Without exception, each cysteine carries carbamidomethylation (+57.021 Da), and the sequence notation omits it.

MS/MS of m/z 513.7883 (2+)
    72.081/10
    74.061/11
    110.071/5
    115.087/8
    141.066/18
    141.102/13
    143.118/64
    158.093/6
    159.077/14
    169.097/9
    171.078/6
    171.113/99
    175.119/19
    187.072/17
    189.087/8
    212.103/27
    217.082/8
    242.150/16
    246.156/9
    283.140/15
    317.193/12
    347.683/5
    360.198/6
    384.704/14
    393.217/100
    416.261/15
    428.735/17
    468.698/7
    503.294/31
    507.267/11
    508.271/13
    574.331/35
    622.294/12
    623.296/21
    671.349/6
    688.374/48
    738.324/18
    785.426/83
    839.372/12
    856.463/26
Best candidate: AVAPNASVAAR
Reliability: near certain
Modified residues: none; Chemical formula: C43H75N15O14; Theoretical neutral mass: 1025.5618 Da; Precursor mass error: +0.2 ppm; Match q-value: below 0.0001; Protein match: Methyltransferase (FRAAL0881, Q0RSB6); Organism: Frankia alni
Peak identities: 72.081 [imm. V], 141.066 [int. AS-H2O], 141.102 [int. AP-CO], 143.118 [a2], 158.093 [y1-NH3], 159.077 [int. AS], 169.097 [int. AP], 171.113 [b2], 175.119 [y1], 212.103 [int. PN], 242.150 [b3], 246.156 [y2], 283.140 [int. APN], 317.193 [y3], 384.704 [y8-NH3 2+], 393.217 [y8 2+], 416.261 [y4], 428.735 [y9 2+], 503.294 [y5], 574.331 [y6], 671.349 [y7-NH3], 688.374 [y7], 785.426 [y8], 856.463 [y9]

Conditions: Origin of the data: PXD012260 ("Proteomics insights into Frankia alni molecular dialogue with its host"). The sample under study is from Frankia alni ACN14a. Experimental condition: strain: ACN14a. Protein digestion was performed with trypsin. Data were collected on Q Exactive.